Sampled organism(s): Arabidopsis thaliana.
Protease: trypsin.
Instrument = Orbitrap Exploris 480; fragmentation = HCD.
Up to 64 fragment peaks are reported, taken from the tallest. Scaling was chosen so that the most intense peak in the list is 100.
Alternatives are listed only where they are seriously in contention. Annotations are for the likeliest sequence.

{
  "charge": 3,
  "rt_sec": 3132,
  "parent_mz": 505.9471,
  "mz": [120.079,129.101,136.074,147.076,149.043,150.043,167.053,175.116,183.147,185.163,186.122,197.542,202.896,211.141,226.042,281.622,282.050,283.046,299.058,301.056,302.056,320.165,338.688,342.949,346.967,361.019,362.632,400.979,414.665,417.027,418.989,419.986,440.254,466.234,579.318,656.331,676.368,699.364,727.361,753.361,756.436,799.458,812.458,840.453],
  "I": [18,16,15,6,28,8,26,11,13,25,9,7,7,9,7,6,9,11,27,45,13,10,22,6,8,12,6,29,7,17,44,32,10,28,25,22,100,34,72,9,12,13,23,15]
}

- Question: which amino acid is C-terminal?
  Arginine (R)

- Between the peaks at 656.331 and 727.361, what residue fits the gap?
  The separation is 71.030, consistent with alanine (A) at residue mass 71.037.

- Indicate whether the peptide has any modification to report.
  No.

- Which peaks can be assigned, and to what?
  y1 +R = 175.12, y3 +YQ = 466.23, y4 +L = 579.32, y5 +P = 676.37, y5++ = 338.69, b6 = 656.33, b7 +A = 727.36, b8 +L = 840.45, a7 = 699.36, Y immonium = 136.07

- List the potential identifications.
  #1 EREALGALPLYQR [secure]

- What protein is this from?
  Cytochrome b-c1 complex subunit 7-1, mitochondrial (QCR7-1, Q9SUU5), residues 107 to 119; number of other genes with the same peptide: 3.